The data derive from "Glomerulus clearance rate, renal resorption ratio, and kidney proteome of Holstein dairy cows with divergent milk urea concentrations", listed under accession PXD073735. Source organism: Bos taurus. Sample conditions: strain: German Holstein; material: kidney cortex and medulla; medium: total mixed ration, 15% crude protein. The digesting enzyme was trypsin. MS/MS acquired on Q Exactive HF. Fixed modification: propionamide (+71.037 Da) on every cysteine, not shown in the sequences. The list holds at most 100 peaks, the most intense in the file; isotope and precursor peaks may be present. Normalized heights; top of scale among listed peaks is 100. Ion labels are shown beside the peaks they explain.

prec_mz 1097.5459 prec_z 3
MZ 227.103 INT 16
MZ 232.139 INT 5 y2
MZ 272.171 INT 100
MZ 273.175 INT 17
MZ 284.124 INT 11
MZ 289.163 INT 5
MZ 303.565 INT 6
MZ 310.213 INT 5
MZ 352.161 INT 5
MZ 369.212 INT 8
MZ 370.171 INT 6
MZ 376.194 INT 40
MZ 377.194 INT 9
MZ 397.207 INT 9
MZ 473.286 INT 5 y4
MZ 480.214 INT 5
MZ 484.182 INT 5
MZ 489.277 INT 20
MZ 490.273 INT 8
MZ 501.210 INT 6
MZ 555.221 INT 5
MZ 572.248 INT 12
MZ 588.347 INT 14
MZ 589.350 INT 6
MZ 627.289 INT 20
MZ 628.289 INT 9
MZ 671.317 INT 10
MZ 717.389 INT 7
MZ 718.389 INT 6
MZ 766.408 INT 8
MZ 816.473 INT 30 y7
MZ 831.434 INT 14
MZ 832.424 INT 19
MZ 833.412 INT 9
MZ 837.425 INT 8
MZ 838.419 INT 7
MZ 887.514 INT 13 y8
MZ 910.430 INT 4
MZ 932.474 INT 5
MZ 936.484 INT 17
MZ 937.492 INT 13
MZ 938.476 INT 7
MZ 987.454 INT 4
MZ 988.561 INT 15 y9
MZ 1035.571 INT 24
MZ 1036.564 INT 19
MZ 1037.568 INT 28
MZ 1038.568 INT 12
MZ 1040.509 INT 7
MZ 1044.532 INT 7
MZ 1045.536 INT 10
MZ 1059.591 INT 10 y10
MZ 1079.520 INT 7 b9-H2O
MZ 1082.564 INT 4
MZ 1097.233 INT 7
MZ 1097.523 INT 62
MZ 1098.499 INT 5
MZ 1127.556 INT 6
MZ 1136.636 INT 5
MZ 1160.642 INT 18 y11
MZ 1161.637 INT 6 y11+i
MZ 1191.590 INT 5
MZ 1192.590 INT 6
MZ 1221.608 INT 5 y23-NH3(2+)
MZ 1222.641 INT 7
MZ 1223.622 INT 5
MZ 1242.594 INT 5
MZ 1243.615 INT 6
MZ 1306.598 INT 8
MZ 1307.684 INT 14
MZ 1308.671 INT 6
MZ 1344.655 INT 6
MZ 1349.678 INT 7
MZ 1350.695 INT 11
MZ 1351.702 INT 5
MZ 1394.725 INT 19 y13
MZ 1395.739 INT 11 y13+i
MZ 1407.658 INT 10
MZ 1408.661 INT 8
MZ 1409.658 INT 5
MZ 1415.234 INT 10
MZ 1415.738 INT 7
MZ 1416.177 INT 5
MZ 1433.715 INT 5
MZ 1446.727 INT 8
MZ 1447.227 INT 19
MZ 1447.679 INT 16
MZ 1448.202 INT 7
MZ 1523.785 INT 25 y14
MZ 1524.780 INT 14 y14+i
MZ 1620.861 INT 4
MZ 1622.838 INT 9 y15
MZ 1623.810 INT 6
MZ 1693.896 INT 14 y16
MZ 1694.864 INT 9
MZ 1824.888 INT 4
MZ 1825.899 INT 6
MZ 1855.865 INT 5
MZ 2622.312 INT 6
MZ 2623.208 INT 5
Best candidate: NFDREIGHKNPSAMAVESFTATAPFVQIGR
Reliability: very likely
Also possible: none
PTMs: none
Theoretical neutral mass: 3289.6302 Da
Share of listed intensity explained: 18%
From protein: Transmembrane protein 43 (TMEM43, A0AAA9S182)
Residues: 202-231
Species: Bos taurus
Observed mass: 3289.616 Da
Apparently also in the isolation window: LNDHFPLVVWQTGSGTQTNM[Oxidation]NVNEVISNR/3 at m/z 1096.20, with y2 289.16, y3 376.19, y4 489.28, y5 588.35, b5 627.29, y6 717.39, y7 831.43, b7 837.43